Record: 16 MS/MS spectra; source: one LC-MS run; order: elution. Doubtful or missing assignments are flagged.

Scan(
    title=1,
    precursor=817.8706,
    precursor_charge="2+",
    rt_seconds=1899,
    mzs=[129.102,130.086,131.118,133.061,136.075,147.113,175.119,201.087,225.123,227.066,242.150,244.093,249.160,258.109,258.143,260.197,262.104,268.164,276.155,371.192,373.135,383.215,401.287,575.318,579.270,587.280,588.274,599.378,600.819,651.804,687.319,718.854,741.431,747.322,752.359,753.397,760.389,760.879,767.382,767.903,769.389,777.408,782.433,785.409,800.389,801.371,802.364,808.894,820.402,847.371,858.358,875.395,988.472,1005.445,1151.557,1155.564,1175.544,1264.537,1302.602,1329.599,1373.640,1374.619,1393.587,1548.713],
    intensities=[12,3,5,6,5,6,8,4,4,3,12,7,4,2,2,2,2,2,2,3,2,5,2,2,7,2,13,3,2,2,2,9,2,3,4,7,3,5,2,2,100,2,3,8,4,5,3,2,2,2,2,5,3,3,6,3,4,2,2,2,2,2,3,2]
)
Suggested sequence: LQEEM[+15.9949]LQREEAEN
Match probability: 0.99
Modifications: oxidation on M5; Molecular formula: C65H107N19O28S; Monoisotopic mass: 1633.7254 Da; Precursor mass error: +0.8 ppm; Peptide ends: one end was not made by the enzyme
Labelled peaks:
* 133.061 = y1
* 262.104 = y2
* 747.322 = y6
* 875.395 = y7
* 988.472 = y8
* 1264.537 = y10
* 1393.587 = y11
* 242.150 = b2
* 371.192 = b3
* 587.280 = b9²⁺
* 1302.602 = b10
* 651.804 = b10²⁺
* 1373.640 = b11
* 687.319 = b11²⁺
* 244.093 = y2-H2O
* 858.358 = y7-NH3
* 225.123 = b2-NH3
* 1155.564 = b9-H2O

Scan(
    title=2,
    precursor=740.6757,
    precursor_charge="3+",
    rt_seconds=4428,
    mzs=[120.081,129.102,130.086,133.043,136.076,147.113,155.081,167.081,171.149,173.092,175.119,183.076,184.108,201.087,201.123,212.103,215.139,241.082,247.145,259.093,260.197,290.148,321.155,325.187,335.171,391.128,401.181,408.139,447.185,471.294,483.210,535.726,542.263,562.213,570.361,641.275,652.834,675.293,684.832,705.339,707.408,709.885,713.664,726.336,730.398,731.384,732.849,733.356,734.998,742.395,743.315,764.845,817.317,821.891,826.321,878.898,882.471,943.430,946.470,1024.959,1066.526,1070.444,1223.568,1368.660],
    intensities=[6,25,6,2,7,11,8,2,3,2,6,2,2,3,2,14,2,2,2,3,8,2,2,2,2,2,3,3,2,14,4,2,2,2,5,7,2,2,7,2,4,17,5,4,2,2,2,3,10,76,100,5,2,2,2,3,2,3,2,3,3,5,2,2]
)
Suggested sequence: [+43.0058]-KYEDIC[+57.0215]PSTHNM[+15.9949]DVPNIK
Match probability: 0.90
Modifications: carbamylation on the N-terminus, carbamidomethylation on C6 and oxidation on M12; Molecular formula: C93H146N26O33S2; Monoisotopic mass: 2218.9987 Da; Precursor mass error: +3.0 ppm
Labelled peaks:
* 147.113 = y1
* 260.197 = y2
* 471.294 = y4
* 570.361 = y5
* 946.470 = y8
* 542.263 = y9²⁺
* 1368.660 = y12
* 684.832 = y12²⁺
* 764.845 = y13²⁺
* 878.898 = y15²⁺
* 943.430 = y16²⁺
* 1024.959 = y17²⁺
* 335.171 = b2
* 129.102 = y1-H2O
* 130.086 = y1-NH3
* 882.471 = y8-CH4SO
* 652.834 = y12-CH4SO²⁺
* 732.849 = y13-CH4SO²⁺
* 447.185 = b3-NH3
* 562.213 = b4-NH3
* 675.293 = b5-NH3
* 817.317 = b13-NH3²⁺
* 734.998 = precursor-NH3³⁺
* 325.187 = internal-PNI
* 408.139 = internal-YED
* 133.043 = immonium C(cam)
* 136.076 = immonium Y
* 733.356 = y13-CH4SO²⁺ M+1

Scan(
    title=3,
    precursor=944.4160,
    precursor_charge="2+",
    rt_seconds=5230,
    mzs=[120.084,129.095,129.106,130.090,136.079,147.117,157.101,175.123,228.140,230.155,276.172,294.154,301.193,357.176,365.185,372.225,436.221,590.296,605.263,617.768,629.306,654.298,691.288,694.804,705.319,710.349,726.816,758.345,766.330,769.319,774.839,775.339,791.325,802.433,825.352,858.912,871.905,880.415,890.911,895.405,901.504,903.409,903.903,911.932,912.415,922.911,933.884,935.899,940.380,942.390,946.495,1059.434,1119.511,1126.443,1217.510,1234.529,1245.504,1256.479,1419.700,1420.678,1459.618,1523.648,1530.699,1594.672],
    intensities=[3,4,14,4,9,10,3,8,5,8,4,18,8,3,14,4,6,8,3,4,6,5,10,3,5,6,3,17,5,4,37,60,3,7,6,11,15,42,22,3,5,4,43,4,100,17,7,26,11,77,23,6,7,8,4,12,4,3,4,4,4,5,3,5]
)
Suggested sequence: [+43.0058]-LAEQAERYDDMASAM[+15.9949]K
Match probability: 0.35
Labelled peaks:
* 294.154 = y2
* 365.185 = y3
* 654.298 = y6
* 769.319 = y7
* 766.330 = y13²⁺
* 357.176 = b3
* 1119.511 = b9
* 1234.529 = b10
* 617.768 = b10²⁺
* 1523.648 = b13
* 1594.672 = b14
* 590.296 = y6-CH4SO
* 705.319 = y7-CH4SO
* 1217.510 = b10-NH3
* 912.415 = precursor-CH4SO²⁺
* 935.899 = precursor-NH3²⁺

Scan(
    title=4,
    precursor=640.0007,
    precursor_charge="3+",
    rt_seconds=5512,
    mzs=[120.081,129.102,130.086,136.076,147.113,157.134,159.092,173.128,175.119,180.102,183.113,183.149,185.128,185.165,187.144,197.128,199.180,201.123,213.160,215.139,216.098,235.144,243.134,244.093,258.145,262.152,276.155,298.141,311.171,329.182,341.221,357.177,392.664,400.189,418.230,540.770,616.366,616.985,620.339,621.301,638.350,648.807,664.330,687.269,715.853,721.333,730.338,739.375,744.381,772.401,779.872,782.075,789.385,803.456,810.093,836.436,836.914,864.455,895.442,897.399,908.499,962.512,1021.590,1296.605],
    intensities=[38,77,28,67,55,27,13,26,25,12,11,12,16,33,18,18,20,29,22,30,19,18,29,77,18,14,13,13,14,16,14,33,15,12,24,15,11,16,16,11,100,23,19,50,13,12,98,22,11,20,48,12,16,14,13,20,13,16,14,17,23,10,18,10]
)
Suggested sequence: RQN[+0.9840]GDDPLLTYRFPPK
Match probability: 0.95
Modifications: deamidation on N3; Molecular formula: C86H132N24O26; Monoisotopic mass: 1916.9745 Da; Precursor mass error: +3.0 ppm
Labelled peaks:
* 147.113 = y1
* 341.221 = y3
* 908.499 = y7
* 1021.590 = y8
* 616.366 = y10²⁺
* 400.189 = b3
* 687.269 = b6
* 392.664 = b7²⁺
* 897.399 = b8
* 715.853 = b12²⁺
* 789.385 = b13²⁺
* 129.102 = y1-H2O
* 130.086 = y1-NH3
* 120.081 = immonium F
* 136.076 = immonium Y

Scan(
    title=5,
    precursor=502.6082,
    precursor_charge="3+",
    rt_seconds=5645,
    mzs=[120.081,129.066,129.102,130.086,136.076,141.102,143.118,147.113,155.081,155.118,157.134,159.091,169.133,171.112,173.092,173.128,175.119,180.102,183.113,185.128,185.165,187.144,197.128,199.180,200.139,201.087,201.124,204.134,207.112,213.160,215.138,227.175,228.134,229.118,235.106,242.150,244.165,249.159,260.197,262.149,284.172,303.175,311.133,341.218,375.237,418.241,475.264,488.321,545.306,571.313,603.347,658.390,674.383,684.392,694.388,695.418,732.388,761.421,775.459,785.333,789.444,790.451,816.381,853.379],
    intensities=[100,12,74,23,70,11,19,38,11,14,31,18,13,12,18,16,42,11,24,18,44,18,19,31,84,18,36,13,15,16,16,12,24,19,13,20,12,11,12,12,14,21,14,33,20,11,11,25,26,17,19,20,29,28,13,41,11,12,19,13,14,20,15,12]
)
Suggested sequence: KLEEALM[+15.9949]ADILSR as its M+1 isotope
Match probability: 0.90
Modifications: oxidation on M7; Molecular formula: C64H113N17O22S; Monoisotopic mass: 1503.7967 Da
Labelled peaks:
* 175.119 = y1
* 262.149 = y2
* 375.237 = y3
* 488.321 = y4
* 603.347 = y5
* 674.383 = y6
* 571.313 = b5
* 684.392 = b6

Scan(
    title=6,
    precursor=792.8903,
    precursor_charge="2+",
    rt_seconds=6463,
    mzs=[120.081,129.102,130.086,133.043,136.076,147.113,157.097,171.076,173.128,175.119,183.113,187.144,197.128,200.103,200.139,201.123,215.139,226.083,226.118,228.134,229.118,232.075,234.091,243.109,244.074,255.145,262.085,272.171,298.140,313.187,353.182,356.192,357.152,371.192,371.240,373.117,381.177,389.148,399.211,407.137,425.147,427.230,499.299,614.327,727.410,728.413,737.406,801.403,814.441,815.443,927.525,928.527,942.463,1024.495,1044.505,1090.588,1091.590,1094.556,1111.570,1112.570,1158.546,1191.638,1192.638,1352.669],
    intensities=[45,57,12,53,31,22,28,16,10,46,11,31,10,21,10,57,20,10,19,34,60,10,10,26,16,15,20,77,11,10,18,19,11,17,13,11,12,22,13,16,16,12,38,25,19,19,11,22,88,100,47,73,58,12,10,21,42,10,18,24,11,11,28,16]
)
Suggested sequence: [+43.0058]-LAQANGWGVM[+15.9949]VSHR
Match probability: 0.70
Labelled peaks:
* 175.119 = y1
* 399.211 = y3
* 801.403 = y7
* 1044.505 = y9
* 1158.546 = y10
* 157.097 = b1
* 228.134 = b2
* 356.192 = b3
* 427.230 = b4
* 737.406 = y7-CH4SO
* 129.102 = a1
* 200.139 = a2

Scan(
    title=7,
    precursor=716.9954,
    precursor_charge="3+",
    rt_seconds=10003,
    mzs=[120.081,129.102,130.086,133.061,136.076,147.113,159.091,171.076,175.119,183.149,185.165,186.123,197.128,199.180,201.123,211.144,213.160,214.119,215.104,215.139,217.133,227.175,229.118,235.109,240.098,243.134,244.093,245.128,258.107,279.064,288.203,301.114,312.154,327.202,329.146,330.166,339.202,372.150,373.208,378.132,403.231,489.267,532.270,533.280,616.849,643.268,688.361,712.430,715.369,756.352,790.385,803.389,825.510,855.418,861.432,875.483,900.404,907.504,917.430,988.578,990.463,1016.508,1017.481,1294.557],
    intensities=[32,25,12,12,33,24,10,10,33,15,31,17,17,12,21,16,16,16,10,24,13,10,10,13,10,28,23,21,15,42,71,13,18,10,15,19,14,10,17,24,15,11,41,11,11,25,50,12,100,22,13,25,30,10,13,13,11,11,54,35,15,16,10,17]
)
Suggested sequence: DQQEAALVDM[+31.9898]VNDGVEDLR
Match probability: 0.85
Modifications: dioxidation on M10; Molecular formula: C86H141N25O37S; Monoisotopic mass: 2147.9641 Da; Precursor mass error: +0.1 ppm
Labelled peaks:
* 175.119 = y1
* 288.203 = y2
* 403.231 = y3
* 532.270 = y4
* 688.361 = y6
* 803.389 = y7
* 917.430 = y8
* 1016.508 = y9
* 1294.557 = y11
* 1017.481 = y18²⁺
* 244.093 = b2
* 372.150 = b3
* 643.268 = b6
* 756.352 = b7
* 855.418 = b8
* 900.404 = y8-NH3
* 329.146 = internal-QEA
* 378.132 = internal-VDM[+31.9898]

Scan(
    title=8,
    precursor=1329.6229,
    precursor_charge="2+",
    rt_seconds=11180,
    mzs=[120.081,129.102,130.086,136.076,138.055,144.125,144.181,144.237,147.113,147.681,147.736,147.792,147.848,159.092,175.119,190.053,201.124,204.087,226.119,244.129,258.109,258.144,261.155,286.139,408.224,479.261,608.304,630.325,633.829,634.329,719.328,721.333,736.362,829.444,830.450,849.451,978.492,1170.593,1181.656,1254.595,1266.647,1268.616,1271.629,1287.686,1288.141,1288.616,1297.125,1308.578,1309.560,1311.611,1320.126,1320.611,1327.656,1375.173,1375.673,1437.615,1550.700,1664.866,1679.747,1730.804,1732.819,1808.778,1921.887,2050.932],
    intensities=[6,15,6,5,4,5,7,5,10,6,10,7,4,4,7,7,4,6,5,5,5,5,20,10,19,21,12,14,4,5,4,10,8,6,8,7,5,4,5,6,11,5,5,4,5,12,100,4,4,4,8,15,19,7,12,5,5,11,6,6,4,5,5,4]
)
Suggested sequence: [+43.0058]-M[+15.9949]ENSTTTISREELEELQEAFNK
Match probability: 0.35
Labelled peaks:
* 147.113 = y1
* 261.155 = y2
* 408.224 = y3
* 479.261 = y4
* 608.304 = y5
* 736.362 = y6
* 849.451 = y7
* 978.492 = y8
* 1309.560 = b11
* 2050.932 = b17
* 129.102 = y1-H2O
* 130.086 = y1-NH3
* 244.129 = y2-NH3
* 1320.611 = precursor-H2O²⁺
* 120.081 = immonium F

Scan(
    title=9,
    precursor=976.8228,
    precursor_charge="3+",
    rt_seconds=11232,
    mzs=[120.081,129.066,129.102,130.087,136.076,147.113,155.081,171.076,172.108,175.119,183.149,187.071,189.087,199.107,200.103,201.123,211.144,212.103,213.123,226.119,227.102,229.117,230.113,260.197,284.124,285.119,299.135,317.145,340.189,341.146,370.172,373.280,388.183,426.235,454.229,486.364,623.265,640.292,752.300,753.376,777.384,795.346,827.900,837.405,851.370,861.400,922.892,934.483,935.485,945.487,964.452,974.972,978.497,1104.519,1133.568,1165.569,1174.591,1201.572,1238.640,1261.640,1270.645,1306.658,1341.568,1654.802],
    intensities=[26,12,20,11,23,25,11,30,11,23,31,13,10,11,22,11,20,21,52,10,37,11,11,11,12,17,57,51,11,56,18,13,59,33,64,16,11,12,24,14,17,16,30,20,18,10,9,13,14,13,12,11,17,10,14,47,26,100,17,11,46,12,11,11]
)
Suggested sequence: STQAPLPEISNAHSQQM[+15.9949]DDLFDILIK as its M+1 isotope
Match probability: 0.90
Modifications: oxidation on M17; Molecular formula: C127H203N33O44S; Monoisotopic mass: 2926.4382 Da
Labelled peaks:
* 147.113 = y1
* 260.197 = y2
* 373.280 = y3
* 486.364 = y4
* 1238.640 = y10
* 1165.569 = y20²⁺
* 1270.645 = y22²⁺
* 189.087 = b2
* 317.145 = b3
* 388.183 = b4
* 129.102 = y1-H2O
* 130.087 = y1-NH3
* 1133.568 = y20-CH4SO²⁺
* 1261.640 = y22-H2O²⁺
* 171.076 = b2-H2O
* 299.135 = b3-H2O
* 370.172 = b4-H2O
* 340.189 = internal-LPE
* 120.081 = immonium F

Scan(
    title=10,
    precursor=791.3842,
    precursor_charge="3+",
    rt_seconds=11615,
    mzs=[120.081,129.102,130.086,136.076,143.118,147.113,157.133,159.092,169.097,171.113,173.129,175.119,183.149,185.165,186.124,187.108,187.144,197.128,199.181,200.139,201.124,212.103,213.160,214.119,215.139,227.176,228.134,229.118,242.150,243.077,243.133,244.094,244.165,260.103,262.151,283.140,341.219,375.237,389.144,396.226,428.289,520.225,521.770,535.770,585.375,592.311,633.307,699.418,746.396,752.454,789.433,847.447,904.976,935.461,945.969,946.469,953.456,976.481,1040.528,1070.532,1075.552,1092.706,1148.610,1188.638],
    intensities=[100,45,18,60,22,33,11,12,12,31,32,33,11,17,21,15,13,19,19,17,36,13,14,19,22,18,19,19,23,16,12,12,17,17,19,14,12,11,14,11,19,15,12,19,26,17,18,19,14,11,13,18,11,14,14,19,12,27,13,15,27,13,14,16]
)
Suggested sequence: GW[+15.9949]EVVESDLYAM[+15.9949]NFNPIISR
Match probability: 0.40
Labelled peaks:
* 175.119 = y1
* 262.151 = y2
* 375.237 = y3
* 585.375 = y5
* 699.418 = y6
* 260.103 = b2
* 389.144 = b3
* 120.081 = immonium F
* 136.076 = immonium Y
* 159.092 = immonium W

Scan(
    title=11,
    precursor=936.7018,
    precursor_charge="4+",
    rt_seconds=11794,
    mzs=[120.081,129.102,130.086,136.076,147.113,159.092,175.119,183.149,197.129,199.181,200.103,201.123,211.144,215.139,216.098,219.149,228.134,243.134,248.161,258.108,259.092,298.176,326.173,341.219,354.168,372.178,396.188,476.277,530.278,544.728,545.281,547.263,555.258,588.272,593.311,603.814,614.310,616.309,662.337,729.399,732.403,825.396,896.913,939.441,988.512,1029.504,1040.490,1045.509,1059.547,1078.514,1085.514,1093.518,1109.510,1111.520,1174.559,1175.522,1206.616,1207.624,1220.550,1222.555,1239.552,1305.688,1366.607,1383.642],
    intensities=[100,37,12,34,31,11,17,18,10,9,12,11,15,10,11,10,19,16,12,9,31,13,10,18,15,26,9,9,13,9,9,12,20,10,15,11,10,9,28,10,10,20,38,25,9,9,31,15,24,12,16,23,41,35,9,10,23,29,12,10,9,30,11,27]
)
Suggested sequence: KIGYNPDTVAFVPISGWNGDNM[+15.9949]LEPSANM[+31.9898]PWFK
Match probability: 0.15
Alternative assignments: KIGYNPDTVAFVPISGWNGDNM[+15.9949]LEPSANMPW[+31.9898]FK (prob. 0.15)
The fragments leave the site open.
Labelled peaks (first sequence):
* 147.113 = y1
* 1109.510 = y9
* 555.258 = y9²⁺
* 988.512 = b9
* 1059.547 = b10
* 530.278 = b10²⁺
* 1206.616 = b11
* 603.814 = b11²⁺
* 1305.688 = b12
* 129.102 = y1-H2O
* 130.086 = y1-NH3
* 1220.550 = y10-H2O
* 298.176 = internal-PIS
* 120.081 = immonium F
* 136.076 = immonium Y
* 159.092 = immonium W
* 1207.624 = b11 M+1

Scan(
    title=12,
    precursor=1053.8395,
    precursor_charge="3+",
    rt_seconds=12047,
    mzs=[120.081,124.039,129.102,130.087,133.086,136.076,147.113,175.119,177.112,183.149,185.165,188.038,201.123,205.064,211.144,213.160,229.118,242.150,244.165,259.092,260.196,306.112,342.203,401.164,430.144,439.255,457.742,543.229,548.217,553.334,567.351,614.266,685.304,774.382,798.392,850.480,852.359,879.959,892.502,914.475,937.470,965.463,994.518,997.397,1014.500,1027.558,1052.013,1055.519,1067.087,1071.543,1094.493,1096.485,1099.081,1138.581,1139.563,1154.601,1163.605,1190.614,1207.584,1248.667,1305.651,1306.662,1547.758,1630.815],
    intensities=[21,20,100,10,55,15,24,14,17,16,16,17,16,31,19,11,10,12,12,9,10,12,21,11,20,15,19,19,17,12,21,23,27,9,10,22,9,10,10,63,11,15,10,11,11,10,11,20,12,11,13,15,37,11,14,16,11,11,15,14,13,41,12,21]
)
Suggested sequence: C[+39.9949]KFEPPLFHPNVYPSGTVC[+57.0215]LSILEEDK
Match probability: 0.35
Alternative assignments: KFGPLGWNIC[+57.0215]YEFNDSDREC[+57.0215]ALLNLK (prob. 0.20)
Different peptides fit this precursor.
Labelled peaks (first sequence):
* 147.113 = y1
* 1306.662 = y11
* 1547.758 = y14
* 774.382 = y14²⁺
* 548.217 = b4
* 1207.584 = b21²⁺
* 129.102 = y1-H2O
* 130.087 = y1-NH3
* 401.164 = b3-H2O
* 120.081 = immonium F
* 136.076 = immonium Y

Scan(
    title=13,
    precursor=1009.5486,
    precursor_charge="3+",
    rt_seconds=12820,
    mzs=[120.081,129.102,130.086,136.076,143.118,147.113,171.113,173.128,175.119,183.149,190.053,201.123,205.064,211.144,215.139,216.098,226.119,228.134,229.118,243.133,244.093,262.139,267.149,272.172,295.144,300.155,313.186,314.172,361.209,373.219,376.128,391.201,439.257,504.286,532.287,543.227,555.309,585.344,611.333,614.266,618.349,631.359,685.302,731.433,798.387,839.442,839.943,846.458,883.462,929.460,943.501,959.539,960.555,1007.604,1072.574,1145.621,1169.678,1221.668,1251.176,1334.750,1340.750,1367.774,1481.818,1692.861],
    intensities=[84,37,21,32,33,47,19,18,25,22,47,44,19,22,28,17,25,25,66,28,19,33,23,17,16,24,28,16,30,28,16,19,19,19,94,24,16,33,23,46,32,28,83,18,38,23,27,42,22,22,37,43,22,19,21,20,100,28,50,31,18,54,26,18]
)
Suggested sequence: VEAPQALRENILFGM[+15.9949]GNPLLDISAVVDK as its M+1 isotope
Match probability: 0.98
Modifications: oxidation on M15; Molecular formula: C134H221N35O42S; Monoisotopic mass: 3024.5954 Da
Labelled peaks:
* 147.113 = y1
* 262.139 = y2
* 361.209 = y3
* 618.349 = y6
* 731.433 = y7
* 846.458 = y8
* 959.539 = y9
* 1169.678 = y11
* 585.344 = y11²⁺
* 1340.750 = y13
* 1251.176 = y23²⁺
* 229.118 = b2
* 300.155 = b3
* 1221.668 = b11
* 611.333 = b11²⁺
* 1334.750 = b12
* 1481.818 = b13
* 129.102 = y1-H2O
* 130.086 = y1-NH3
* 201.123 = a2
* 313.186 = internal-QAL
* 314.172 = internal-VVD
* 376.128 = internal-GM[+15.9949]GN
* 439.257 = internal-PLLD
* 120.081 = immonium F

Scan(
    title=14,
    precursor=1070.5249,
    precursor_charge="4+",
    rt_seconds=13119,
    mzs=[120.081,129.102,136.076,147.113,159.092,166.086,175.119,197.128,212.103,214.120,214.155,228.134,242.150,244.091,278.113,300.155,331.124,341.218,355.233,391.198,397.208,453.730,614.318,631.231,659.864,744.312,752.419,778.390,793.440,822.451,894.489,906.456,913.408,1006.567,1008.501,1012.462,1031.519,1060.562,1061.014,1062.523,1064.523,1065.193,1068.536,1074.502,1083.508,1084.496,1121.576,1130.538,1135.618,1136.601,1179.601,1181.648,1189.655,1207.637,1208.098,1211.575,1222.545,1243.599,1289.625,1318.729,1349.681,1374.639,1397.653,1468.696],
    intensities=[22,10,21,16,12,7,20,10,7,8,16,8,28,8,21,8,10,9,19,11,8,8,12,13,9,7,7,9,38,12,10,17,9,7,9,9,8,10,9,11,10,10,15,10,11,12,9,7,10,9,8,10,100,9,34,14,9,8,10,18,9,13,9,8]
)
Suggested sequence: SDQIGLPDFNAGAM[+15.9949]ENWGLVTYREN[+0.9840]SLLFDPLSSSSSNK as its M+2 isotope
Match probability: 0.45
Alternative assignments: SDQIGLPDFNAGAM[+15.9949]ENWGLVTYRENSLLFDPLSSSSSNK as its M+3 isotope (prob. 0.10)
Deamidation and a 13C precursor both add about 1 Da.
Labelled peaks (first sequence):
* 147.113 = y1
* 906.456 = y9
* 453.730 = y9²⁺
* 1179.601 = y21²⁺
* 1208.098 = y22²⁺
* 331.124 = b3
* 614.318 = b6
* 129.102 = y1-H2O
* 166.086 = y3-NH3²⁺
* 1064.523 = y19-H2O²⁺
* 120.081 = immonium F
* 136.076 = immonium Y
* 159.092 = immonium W

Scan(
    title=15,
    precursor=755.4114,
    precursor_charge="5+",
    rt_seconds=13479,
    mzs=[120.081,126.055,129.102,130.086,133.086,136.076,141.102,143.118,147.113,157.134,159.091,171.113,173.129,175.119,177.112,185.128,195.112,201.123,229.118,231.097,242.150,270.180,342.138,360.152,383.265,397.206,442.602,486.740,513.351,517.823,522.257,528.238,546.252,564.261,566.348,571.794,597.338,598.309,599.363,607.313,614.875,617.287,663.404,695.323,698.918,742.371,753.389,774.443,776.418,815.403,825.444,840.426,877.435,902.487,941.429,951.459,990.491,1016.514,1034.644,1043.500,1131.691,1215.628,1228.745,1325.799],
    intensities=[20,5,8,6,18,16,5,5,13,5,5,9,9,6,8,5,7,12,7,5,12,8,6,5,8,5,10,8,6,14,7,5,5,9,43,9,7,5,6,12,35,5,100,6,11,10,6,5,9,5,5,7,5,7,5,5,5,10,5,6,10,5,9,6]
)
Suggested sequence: GSSGASVAAAAAAAVAVVESM[+15.9949]VTATEVAPPPPPVEVPIRK as its M+2 isotope
Match probability: 0.90
Modifications: oxidation on M21; Molecular formula: C165H276N44O54S; Monoisotopic mass: 3769.9924 Da
Labelled peaks:
* 147.113 = y1
* 513.351 = y4
* 1034.644 = y9
* 517.823 = y9²⁺
* 1131.691 = y10
* 566.348 = y10²⁺
* 1228.745 = y11
* 614.875 = y11²⁺
* 1325.799 = y12
* 663.404 = y12²⁺
* 442.602 = y12³⁺
* 698.918 = y13²⁺
* 360.152 = b5
* 546.252 = b7
* 617.287 = b8
* 1043.500 = b14
* 129.102 = y1-H2O
* 130.086 = y1-NH3
* 342.138 = b5-H2O
* 528.238 = b7-H2O
* 143.118 = internal-VA-CO
* 171.113 = internal-VA
* 173.129 = internal-VT-CO
* 195.112 = internal-PP
* 201.123 = internal-VT
* 229.118 = internal-VE
* 231.097 = internal-TE
* 242.150 = internal-VAA
* 270.180 = internal-VAV
* 397.206 = internal-EVAP

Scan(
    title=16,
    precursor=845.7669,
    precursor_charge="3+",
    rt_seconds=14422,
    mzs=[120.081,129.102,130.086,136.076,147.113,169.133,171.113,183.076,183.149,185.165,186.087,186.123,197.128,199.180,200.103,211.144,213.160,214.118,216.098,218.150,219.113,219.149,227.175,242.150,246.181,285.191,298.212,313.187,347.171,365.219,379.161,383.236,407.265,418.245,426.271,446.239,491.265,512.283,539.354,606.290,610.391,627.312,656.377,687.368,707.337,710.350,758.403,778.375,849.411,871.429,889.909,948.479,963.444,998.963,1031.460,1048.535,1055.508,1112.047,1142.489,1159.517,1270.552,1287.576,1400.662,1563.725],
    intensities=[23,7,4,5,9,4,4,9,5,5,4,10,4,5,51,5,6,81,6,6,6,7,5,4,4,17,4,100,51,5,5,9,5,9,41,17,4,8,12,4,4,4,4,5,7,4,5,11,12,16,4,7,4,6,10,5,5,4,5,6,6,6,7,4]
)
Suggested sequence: [+43.0058]-GLVLIAFSQYLQQC[+57.0215]PFDEHVK
Match probability: 0.90
Modifications: carbamylation on the N-terminus and carbamidomethylation on C14; Molecular formula: C116H175N29O33S; Monoisotopic mass: 2534.2628 Da; Precursor mass error: +6.3 ppm
Labelled peaks:
* 147.113 = y1
* 246.181 = y2
* 383.236 = y3
* 512.283 = y4
* 627.312 = y5
* 871.429 = y7
* 1031.460 = y8
* 1159.517 = y9
* 1287.576 = y10
* 1400.662 = y11
* 1563.725 = y12
* 889.909 = y14²⁺
* 963.444 = y15²⁺
* 998.963 = y16²⁺
* 1055.508 = y17²⁺
* 1112.047 = y18²⁺
* 214.118 = b2
* 313.187 = b3
* 426.271 = b4
* 539.354 = b5
* 610.391 = b6
* 129.102 = y1-H2O
* 130.086 = y1-NH3
* 1142.489 = y9-NH3
* 1270.552 = y10-NH3
* 186.123 = a2
* 285.191 = a3
* 185.165 = internal-LV-CO
* 199.180 = internal-LI-CO
* 213.160 = internal-LV
* 216.098 = internal-SQ
* 219.113 = internal-AF
* 227.175 = internal-LI
* 242.150 = internal-LQ
* 298.212 = internal-LIA
* 379.161 = internal-SQY
* 120.081 = immonium F
* 136.076 = immonium Y

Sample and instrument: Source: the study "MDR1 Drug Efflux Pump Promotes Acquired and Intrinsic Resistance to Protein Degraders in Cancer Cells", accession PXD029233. Sample from Homo sapiens. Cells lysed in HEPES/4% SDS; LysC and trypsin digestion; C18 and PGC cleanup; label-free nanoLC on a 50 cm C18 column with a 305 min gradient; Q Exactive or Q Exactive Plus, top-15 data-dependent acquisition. The sample: strain: SUM159; material: cancer cells; resistance: MZ1-resistant; extract: total proteome. The protease used was trypsin. The fragments were produced by HCD.